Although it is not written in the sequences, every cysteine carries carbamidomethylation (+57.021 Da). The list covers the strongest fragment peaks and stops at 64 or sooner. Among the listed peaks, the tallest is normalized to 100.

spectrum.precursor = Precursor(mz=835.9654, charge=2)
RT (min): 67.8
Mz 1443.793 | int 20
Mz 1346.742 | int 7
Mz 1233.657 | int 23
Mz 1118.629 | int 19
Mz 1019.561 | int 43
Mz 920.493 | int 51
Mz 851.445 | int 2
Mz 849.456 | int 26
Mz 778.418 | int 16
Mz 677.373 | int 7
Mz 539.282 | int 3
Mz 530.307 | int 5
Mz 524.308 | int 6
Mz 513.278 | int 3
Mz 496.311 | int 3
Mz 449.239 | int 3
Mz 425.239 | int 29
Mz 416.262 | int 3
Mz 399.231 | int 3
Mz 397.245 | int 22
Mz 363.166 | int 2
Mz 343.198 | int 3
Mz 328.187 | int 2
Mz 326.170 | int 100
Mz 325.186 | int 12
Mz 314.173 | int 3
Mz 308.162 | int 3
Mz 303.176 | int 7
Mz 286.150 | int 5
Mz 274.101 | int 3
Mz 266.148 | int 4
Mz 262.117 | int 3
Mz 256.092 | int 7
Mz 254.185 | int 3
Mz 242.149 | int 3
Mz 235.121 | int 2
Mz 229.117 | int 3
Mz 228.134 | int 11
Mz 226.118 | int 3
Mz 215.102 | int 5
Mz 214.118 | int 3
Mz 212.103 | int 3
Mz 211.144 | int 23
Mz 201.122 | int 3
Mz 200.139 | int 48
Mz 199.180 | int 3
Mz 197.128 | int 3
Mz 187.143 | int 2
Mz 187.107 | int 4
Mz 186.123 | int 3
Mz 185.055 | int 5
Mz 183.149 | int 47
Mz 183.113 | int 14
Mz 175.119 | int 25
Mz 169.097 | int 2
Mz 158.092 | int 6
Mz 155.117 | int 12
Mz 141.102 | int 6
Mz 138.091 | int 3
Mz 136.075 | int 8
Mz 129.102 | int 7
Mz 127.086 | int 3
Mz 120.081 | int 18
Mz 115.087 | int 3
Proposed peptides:
#1 NLPLDVVAATFNLQR (confidence 99%)
Modifications: none | Elemental formula: C75H123N21O22 | Theoretical neutral mass: 1669.9152 Da | Precursor mass error: +0.7 ppm | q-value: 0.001 | Observed mass: 1669.916 Da | Order not fixed by the main ion series: N1-L2
Matched peaks: [(120.081, "immonium F"), (158.092, "y1-NH3"), (175.119, "y1"), (183.149, "internal LP-CO"), (187.107, "internal DV-CO"), (200.139, "a2"), (201.122, "internal LD-CO"), (211.144, "internal LP"), (215.102, "internal DV"), (228.134, "b2"), (229.117, "internal LD"), (242.149, "internal LQ"), (262.117, "internal FN"), (286.150, "y2-NH3"), (303.176, "y2"), (308.162, "b3-NH3"), (314.173, "internal DVV"), (325.186, "b3"), (326.170, "internal PLD"), (328.187, "internal LDV"), (343.198, "internal VAAT"), (363.166, "internal TFN"), (399.231, "y3-NH3"), (416.262, "y3"), (425.239, "internal PLDV"), (513.278, "y4-NH3"), (524.308, "internal PLDVV"), (530.307, "y4"), (677.373, "y5"), (778.418, "y6"), (849.456, "y7"), (920.493, "y8"), (1019.561, "y9"), (1118.629, "y10"), (1233.657, "y11"), (1346.742, "y12"), (1443.793, "y13")]

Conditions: The enzyme used for digestion was trypsin. Fragmented using HCD.